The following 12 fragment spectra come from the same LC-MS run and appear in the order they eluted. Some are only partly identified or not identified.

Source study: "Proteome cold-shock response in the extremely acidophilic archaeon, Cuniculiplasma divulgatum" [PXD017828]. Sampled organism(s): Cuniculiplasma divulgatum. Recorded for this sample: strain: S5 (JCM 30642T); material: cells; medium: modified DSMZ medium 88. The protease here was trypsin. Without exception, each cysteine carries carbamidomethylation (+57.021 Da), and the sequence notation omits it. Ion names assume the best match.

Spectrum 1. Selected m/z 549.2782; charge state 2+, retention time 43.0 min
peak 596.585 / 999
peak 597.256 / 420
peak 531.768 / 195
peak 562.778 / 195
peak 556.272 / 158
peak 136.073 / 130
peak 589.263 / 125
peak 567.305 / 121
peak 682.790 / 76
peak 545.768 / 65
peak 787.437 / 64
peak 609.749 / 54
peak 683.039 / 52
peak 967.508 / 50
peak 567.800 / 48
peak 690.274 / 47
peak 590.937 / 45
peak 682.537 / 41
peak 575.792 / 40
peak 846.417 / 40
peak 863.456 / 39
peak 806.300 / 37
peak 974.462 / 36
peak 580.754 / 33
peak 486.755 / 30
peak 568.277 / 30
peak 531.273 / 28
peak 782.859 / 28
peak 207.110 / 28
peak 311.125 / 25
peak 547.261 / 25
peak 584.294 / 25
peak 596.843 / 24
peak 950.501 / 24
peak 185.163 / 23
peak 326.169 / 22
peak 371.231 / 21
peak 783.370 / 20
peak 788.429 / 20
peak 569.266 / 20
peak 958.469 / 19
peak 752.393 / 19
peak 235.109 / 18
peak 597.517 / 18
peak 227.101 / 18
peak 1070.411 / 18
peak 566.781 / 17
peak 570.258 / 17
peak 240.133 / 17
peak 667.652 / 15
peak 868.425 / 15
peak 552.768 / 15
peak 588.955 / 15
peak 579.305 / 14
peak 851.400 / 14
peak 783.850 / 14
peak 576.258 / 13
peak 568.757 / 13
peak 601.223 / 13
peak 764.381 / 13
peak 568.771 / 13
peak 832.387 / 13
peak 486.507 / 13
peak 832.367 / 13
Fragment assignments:
y(2) +YE 311.125
y(6) 764.381
y(7) +V 863.456
b(2) +AY 235.109
b(7) 787.437
b(8) +Y 950.501
Candidates: {"AYVKPEVYE": 0.90}
Modifications: none; Error: -2.0 ppm; Neutral mass: 1096.542 Da

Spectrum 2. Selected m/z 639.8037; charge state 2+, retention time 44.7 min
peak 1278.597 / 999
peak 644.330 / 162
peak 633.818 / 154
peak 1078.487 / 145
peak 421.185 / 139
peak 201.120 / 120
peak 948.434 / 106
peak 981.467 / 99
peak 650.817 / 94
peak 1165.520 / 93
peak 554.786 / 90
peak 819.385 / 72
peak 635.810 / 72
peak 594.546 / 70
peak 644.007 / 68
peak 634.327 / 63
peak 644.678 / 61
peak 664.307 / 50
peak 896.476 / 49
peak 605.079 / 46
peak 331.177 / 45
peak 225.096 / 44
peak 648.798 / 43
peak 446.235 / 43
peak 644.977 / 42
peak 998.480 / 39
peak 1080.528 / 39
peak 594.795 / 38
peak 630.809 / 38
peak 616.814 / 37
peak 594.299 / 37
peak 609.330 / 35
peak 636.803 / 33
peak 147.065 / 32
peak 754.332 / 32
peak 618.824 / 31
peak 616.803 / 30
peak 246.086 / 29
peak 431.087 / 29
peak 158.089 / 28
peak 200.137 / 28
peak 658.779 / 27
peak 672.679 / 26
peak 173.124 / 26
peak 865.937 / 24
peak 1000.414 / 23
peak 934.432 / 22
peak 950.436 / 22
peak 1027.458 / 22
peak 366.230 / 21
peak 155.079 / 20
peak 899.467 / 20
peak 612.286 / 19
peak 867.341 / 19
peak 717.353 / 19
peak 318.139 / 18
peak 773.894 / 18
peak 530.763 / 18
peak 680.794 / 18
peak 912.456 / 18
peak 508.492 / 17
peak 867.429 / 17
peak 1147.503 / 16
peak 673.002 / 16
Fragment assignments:
y(4) 446.235
y(8) 934.432
y(10) +GS 1078.487
y(11) +S 1165.520
b(2) +IS 201.120
y(1)-NH3 158.089
y(11)-H2O 1147.503
parent-H2O 2+ 630.809
parent 1278.597
Candidates: {"ISGSEDMIAEAR": 0.90}
Modifications: none; Error: +0.5 ppm; From protein: Thioredoxin reductase (CPM_0858, A0A1N5UAX4); Neutral mass: 1277.593 Da

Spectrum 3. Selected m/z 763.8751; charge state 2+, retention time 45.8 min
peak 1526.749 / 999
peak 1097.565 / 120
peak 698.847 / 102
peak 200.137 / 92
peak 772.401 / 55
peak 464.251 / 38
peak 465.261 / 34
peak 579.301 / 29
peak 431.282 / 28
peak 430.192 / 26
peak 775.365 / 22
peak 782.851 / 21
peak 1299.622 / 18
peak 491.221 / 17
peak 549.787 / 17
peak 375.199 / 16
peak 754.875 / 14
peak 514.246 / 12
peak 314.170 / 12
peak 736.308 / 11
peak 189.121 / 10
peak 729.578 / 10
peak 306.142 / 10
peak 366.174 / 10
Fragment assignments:
y(7) 772.401
y(10) +PDI 1097.565
y(12) +SD 1299.622
b(4) 430.192
a(2) 200.137
parent-H2O 2+ 754.875
parent 1526.749
Candidates: {"LNSDPDISGNPELR": 0.60}
Neutral mass: 1525.736 Da

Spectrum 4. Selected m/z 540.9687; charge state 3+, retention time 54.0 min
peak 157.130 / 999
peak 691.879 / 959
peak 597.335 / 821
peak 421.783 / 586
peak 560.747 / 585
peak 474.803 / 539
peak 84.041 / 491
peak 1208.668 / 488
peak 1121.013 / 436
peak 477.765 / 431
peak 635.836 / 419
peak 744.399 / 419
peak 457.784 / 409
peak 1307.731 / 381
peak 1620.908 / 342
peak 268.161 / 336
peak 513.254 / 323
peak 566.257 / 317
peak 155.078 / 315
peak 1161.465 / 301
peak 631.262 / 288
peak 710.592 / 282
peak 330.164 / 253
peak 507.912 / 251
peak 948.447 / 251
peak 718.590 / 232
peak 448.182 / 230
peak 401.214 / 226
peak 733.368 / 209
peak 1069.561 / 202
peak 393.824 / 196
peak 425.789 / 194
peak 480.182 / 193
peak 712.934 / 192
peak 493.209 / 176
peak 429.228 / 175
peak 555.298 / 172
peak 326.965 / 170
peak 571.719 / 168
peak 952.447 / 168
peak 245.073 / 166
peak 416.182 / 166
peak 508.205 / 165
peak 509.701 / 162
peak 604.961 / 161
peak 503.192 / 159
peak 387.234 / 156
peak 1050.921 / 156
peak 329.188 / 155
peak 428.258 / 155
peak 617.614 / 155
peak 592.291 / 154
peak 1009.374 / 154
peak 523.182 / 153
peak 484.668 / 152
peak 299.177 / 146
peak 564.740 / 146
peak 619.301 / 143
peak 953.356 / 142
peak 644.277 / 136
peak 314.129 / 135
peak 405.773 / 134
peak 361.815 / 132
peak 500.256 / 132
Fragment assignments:
y(9) 2+ 555.298
y(10) +V 1208.668
y(11) +V 1307.731
Candidates: {"EAIVVNDEQIILHK": 0.60}
Neutral mass: 1619.884 Da

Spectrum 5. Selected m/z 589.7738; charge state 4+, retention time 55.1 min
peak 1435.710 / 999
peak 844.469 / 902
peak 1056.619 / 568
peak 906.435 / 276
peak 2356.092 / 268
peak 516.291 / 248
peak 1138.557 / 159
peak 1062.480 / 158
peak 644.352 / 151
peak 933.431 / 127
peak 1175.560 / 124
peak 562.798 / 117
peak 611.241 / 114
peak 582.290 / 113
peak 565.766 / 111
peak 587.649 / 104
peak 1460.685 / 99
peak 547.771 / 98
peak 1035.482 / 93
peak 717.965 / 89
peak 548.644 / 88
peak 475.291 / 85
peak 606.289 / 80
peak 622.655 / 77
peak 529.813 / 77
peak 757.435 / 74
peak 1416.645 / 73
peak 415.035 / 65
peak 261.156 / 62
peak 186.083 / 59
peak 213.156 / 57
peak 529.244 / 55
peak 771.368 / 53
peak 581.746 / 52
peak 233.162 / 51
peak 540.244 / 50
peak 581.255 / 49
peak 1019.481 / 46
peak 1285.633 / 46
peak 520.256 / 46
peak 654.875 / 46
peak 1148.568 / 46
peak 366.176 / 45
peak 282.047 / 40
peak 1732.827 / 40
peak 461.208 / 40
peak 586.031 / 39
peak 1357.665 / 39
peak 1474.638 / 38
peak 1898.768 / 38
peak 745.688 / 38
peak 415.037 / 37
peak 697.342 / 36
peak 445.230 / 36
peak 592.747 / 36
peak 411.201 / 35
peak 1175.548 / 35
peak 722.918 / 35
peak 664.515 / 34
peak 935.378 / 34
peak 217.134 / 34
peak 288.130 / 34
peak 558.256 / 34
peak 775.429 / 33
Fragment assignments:
y(9) 2+ 520.256
y(10) +V 1138.557
y(11) +F 1285.633
b(3) +LHD 366.176
b(4) +Y 529.244
b(6) +LE 771.368
parent 2356.092
Candidates: {"LHDYLEADNFVNNDLNNAHK": 0.90}
Modifications: none; Error: -9.3 ppm; From protein: Type III restriction-modification system subunit M (CSP5_1793, A0A1N5WEP3); Neutral mass: 2355.066 Da

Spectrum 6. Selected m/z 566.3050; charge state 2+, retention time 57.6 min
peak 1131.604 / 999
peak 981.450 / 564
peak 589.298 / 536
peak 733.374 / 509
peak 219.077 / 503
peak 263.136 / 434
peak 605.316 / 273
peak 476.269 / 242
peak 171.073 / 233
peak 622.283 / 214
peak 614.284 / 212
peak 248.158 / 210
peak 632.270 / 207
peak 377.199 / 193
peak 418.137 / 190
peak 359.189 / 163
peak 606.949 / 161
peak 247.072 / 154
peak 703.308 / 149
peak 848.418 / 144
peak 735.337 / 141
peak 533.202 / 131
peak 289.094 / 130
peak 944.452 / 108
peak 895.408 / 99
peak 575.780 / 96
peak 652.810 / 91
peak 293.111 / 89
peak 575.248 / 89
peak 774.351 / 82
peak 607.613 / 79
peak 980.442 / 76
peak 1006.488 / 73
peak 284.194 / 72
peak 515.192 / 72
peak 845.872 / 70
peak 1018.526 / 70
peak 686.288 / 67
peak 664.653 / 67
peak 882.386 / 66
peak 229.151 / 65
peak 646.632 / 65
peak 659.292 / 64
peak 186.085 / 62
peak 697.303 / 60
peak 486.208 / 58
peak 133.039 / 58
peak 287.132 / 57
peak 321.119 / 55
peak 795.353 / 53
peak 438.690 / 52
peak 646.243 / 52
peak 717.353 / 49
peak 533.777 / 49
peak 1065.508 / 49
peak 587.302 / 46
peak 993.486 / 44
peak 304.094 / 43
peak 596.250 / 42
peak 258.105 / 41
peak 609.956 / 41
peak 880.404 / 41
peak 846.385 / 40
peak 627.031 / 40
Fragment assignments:
y(6) 735.337
y(7) +I 848.418
y(9) +GI 1018.526
b(3) +LGI 284.194
parent 1131.604
Candidates: {"LGIIINMDDK": 0.90}
Modifications: none; Error: -4.5 ppm; Neutral mass: 1130.595 Da

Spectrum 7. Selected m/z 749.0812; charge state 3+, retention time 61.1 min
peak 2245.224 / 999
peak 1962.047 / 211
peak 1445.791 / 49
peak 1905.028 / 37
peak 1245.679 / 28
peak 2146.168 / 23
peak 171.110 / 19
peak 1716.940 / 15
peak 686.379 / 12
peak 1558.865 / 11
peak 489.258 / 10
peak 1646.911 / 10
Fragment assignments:
y(11) 1245.679
y(13) +SI 1445.791
y(14) +I 1558.865
y(16) +AS 1716.940
y(18) +ST 1905.028
y(19) +G 1962.047
y(21) +AI 2146.168
b(2) +VA 171.110
parent 2245.224
Candidates: {"VAIGSTASISITDVGKNEELLK": 0.90}
Modifications: none; Error: +0.2 ppm; From protein: Large ribosomal subunit protein eL8 (rpl7ae, A0A1N5VGH3); Neutral mass: 2244.222 Da

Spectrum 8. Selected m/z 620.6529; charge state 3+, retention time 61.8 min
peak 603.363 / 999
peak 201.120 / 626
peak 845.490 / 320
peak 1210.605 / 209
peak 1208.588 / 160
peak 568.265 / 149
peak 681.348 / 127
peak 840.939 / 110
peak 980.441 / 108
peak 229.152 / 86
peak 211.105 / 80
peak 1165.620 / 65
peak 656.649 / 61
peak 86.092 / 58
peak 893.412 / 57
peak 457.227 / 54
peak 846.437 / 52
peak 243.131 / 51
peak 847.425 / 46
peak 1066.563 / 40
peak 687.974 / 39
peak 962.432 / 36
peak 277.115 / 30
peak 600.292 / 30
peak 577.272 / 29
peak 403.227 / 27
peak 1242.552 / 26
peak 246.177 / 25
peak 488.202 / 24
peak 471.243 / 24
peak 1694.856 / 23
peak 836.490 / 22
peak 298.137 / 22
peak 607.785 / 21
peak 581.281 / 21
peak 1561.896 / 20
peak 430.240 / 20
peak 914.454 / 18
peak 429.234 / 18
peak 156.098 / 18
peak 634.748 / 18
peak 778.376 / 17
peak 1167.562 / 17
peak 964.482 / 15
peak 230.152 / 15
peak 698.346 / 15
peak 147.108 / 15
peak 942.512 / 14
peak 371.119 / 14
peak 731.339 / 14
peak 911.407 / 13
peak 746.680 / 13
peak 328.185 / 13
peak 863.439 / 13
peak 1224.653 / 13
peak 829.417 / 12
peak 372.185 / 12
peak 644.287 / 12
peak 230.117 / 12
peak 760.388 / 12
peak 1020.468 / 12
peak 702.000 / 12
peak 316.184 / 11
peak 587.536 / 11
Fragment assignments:
y(8) 836.490
b(11) 1208.588
y(2)-H2O 230.152
y(4)-NH3 2+ 201.120
Candidates: {"ESHQNVDTIALFSGITK": 0.60}
Neutral mass: 1858.937 Da

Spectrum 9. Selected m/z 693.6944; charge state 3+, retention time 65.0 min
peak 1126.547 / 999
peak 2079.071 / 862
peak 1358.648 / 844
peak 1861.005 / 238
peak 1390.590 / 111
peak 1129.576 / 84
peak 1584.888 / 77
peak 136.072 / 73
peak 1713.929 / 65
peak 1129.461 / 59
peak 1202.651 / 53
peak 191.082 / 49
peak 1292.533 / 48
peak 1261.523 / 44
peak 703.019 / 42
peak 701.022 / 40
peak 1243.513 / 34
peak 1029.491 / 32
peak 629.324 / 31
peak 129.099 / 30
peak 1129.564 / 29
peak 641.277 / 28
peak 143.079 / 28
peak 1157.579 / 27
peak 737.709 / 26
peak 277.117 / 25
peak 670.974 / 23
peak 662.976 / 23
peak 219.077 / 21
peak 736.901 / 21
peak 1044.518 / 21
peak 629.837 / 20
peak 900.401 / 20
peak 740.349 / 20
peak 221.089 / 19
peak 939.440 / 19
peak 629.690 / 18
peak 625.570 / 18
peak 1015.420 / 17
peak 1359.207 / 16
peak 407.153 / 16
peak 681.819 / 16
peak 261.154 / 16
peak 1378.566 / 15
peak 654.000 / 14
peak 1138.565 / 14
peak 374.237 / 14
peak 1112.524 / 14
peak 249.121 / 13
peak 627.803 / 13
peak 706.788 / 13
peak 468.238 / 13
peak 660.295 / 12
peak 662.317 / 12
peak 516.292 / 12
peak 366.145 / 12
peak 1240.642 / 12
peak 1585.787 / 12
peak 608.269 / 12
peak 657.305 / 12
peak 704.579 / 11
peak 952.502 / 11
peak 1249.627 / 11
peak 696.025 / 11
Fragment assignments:
y(2) +NK 261.154
y(3) +L 374.237
y(10) 1129.576
y(11) 2+ +K 629.324
y(14) +LTI 1584.888
y(15) +E 1713.929
y(16) +F 1861.005
b(2) +SM 219.077
b(3) +F 366.145
b(5) +EL 608.269
y(10)-NH3 1112.524
y(11)-NH3 1240.642
a(2) 191.082
Candidates: {"SMFELTIKPEDSDIVLNK": 0.90}
Modifications: none; Error: +0.4 ppm; From protein: Isochorismatase family protein (CPM_0177, A0A1N5SFZ5); Neutral mass: 2078.061 Da

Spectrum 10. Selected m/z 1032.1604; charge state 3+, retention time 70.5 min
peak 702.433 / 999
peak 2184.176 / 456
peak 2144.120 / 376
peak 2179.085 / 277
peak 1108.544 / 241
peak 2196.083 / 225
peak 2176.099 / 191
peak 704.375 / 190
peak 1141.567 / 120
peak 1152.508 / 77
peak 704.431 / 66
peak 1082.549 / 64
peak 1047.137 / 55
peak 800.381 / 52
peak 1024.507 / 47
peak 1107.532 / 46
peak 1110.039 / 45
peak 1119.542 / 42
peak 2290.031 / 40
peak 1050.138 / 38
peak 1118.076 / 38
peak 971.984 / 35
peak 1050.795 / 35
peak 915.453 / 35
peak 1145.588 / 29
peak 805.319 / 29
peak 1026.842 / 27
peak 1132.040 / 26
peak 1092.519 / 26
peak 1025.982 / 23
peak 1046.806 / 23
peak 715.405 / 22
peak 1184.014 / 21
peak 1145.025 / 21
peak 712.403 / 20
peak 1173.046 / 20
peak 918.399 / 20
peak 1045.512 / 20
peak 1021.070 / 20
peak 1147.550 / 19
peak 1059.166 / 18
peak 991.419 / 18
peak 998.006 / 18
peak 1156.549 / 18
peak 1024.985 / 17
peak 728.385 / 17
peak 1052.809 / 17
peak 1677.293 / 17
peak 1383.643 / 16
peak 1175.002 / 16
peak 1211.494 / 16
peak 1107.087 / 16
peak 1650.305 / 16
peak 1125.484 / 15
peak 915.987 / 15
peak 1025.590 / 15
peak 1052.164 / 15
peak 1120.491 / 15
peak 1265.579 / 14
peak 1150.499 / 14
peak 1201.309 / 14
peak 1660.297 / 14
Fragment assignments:
y(7) 805.319
y(8) +L 918.399
y(10) +YA 1152.508
y(11) +I 1265.579
y(19) 2+ 1025.982
b(6) 712.403
b(10) 1141.567
Candidates: {"LQQQTITCAPSISQMAAIYALDDDESPK": 0.90}
Modifications: only the fixed ones; Error: -1.3 ppm; Neutral mass: 3093.459 Da

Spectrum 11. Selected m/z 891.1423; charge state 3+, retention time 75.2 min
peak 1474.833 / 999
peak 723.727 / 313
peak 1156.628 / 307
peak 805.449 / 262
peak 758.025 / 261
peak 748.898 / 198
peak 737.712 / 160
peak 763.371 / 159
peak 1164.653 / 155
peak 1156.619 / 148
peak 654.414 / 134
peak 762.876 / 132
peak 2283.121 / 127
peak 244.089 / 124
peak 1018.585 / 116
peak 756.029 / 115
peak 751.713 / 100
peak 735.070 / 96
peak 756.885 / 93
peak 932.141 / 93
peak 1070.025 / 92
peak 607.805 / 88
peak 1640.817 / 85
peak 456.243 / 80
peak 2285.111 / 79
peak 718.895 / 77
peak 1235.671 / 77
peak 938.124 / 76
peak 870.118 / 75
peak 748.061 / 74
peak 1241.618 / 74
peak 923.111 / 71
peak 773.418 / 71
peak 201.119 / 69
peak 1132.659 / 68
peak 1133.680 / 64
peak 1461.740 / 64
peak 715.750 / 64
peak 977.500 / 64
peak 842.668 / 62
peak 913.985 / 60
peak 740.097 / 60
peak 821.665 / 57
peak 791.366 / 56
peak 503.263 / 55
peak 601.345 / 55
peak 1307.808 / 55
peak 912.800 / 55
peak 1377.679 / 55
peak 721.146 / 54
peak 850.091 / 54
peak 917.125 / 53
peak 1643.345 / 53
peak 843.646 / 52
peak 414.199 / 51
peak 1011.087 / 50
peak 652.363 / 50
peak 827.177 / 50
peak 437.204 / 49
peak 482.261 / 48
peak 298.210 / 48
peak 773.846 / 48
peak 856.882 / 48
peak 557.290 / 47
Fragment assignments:
y(10) 1156.619
b(3) +IAL 298.210
b(7) 654.414
Candidates: {"IALLSGVSPDNISFTPNNVTIEELK": 0.60}
Neutral mass: 2670.405 Da

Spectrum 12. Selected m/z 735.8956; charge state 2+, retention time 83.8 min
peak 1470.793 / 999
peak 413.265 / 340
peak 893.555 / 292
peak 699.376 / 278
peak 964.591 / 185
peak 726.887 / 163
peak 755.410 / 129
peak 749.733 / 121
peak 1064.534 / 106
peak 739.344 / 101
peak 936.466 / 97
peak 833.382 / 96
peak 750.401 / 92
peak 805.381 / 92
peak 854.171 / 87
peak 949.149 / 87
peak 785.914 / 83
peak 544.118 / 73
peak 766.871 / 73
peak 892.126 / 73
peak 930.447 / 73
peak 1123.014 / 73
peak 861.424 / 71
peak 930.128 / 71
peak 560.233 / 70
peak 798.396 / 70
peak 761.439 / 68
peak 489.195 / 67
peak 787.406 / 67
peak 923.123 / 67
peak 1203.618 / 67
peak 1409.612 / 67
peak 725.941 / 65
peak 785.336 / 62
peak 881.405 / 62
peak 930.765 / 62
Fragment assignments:
y(7) 893.555
y(8) +A 964.591
b(9) 1064.534
b(4)-H2O 489.195
b(5)-H2O 560.233
parent-H2O 2+ 726.887
parent 1470.793
Candidates: {"EETFAPILYLFK": 0.90}
Modifications: none; Error: -2.7 ppm; From protein: NAD-dependent aldehyde dehydrogenase (CPM_0623, A0A1N5TPY2); Neutral mass: 1469.777 Da